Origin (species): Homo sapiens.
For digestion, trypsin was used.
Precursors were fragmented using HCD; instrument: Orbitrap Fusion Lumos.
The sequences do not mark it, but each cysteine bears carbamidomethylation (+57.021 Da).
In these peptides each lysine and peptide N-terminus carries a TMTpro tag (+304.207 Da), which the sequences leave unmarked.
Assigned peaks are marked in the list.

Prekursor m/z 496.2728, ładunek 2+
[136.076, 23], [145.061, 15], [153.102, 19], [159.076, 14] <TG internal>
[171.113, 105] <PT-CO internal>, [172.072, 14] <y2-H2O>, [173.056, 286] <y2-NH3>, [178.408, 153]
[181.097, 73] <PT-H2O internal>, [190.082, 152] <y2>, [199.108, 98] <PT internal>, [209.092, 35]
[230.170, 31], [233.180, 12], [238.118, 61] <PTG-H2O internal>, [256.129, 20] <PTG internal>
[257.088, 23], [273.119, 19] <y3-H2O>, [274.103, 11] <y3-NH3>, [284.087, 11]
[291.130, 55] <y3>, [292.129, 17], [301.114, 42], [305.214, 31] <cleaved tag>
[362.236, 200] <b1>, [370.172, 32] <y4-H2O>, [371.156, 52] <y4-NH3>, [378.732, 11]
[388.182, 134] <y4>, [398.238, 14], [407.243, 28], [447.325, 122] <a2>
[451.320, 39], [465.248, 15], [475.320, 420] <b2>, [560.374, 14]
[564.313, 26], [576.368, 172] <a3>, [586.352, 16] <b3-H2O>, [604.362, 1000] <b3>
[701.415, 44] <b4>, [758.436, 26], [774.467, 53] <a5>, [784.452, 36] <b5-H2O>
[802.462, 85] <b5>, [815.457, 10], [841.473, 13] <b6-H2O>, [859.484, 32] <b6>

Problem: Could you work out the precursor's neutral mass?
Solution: It is 990.531 Da, since (m/z − 1.00728) × 2 gives that value.

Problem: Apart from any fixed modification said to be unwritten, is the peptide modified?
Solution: Modifications to report: none.

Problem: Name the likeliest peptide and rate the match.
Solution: GIEPTGN
Estimated probability: 0.99
Also possible: nothing close